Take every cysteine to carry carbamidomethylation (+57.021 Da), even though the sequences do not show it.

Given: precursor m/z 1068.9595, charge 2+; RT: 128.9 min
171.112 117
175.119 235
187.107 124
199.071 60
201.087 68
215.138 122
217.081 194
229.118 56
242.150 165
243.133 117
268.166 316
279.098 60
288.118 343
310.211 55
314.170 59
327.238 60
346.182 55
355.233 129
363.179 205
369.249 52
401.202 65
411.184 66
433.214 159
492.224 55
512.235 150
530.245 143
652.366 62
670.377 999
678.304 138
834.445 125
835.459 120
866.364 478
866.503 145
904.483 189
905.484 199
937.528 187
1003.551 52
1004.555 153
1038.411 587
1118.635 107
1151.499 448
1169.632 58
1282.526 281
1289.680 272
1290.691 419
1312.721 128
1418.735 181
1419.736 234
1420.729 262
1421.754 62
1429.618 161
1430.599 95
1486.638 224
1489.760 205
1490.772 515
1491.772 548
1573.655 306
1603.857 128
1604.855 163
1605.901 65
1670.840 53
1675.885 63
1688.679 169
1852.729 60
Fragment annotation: 175.119 y1, 187.107 b2, 268.166 b3-H2O, 363.179 y3, 492.224 y4, 678.304 y5, 866.364 y7, 1038.411 y9, 1151.499 y10, 1282.526 y11, 1429.618 y12, 1486.638 y13, 1573.655 y14, 1688.679 y15
Call: VSVYDSGFMLGDGMWEGMR
Certainty: 0.99
PTMs: none
Protein match: Probable branched-chain-amino-acid aminotransferase (SPOA0291, Q5LKT8)
Location: 41-59
Organism: Ruegeria pomeroyi
Measured neutral mass: 2135.904 Da
Likely interfering peptide: VAALLSGDVDFIAPVPPTDLK (2+), giving 171.112 b2, 242.150 b3, 355.233 b4, 670.377 y6, 866.503 y8, 937.528 y9, 1312.721 y12

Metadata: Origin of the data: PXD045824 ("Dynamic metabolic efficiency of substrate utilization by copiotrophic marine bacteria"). Species listed for the study: Alteromonas macleodii and Ruegeria pomeroyi DSS-3. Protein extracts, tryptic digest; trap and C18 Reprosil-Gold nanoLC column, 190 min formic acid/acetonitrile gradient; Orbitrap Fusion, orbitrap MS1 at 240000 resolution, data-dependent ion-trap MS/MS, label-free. Experimental condition: strain: DSS-3; material: cells; medium: acetate. Proteolysis: trypsin. Measured on Orbitrap Fusion.